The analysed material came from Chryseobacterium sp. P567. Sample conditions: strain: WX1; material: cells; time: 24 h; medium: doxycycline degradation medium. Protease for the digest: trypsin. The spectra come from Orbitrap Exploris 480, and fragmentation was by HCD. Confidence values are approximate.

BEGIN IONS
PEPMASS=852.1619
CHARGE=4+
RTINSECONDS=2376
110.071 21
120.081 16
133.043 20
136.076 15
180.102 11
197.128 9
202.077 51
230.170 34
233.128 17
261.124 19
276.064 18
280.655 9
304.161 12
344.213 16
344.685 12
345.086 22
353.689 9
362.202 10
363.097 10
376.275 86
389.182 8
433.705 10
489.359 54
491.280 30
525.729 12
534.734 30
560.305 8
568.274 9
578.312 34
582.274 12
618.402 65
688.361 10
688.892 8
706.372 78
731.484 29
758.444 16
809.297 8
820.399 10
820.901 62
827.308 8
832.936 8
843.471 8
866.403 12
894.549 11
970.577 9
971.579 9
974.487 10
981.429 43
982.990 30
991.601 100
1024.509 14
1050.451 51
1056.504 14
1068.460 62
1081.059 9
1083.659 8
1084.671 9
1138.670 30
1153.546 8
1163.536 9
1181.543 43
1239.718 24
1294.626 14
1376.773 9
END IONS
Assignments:
ion	m/z
y1 +K(tmt)	376.275
y2 +I	489.359
y3 +E	618.402
y4 +I	731.484
y5 +Y	894.549
y6 +P	991.601
y7 +F	1138.670
y8 +T	1239.718
y9 +H	1376.773
y9 2+	688.892
y12 2+ +C(cam)GA	832.936
y15 2+ +GNE	982.990
y16 2+ +M(ox)	1056.504
b1 +(tmt)-N	344.213
b2 +F	491.280
b3 +S	578.312
b4 +Q	706.372
b5 +C(cam)	866.403
b6 +D	981.429
b7 +S	1068.460
b8 +L	1181.543
b9 +L	1294.626
y16-CH4SO 2+	1024.509
b3-H2O	560.305
b4-H2O	688.361
b7-H2O	1050.451
b8-H2O	1163.536
a8	1153.546
internal PY-CO	233.128
internal PY	261.124
internal C(cam)D	276.064
internal C(cam)DS-H2O	345.086
internal C(cam)DS	363.097
imm. H	110.071
imm. F	120.081
imm. C(cam)	133.043
imm. Y	136.076
whole tag	230.170
Assignment: (tmt)-NFSQC(cam)DSLLM(ox)GNEC(cam)GAHTFPYIEIK(tmt)
Confidence: 99%
Modified residues: a TMT 6/10/11-plex tag on the N-terminus, carbamidomethylation on C5, oxidation on M10, carbamidomethylation on C14 and a TMT 6/10/11-plex tag on K25; Monoisotopic mass: 3404.6245 Da; Error: -1.8 ppm; Bond coverage: 20 of 24; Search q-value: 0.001; Precursor neutral mass: 3404.618 Da; Stretches of unproven order: G11-E13, C14-A16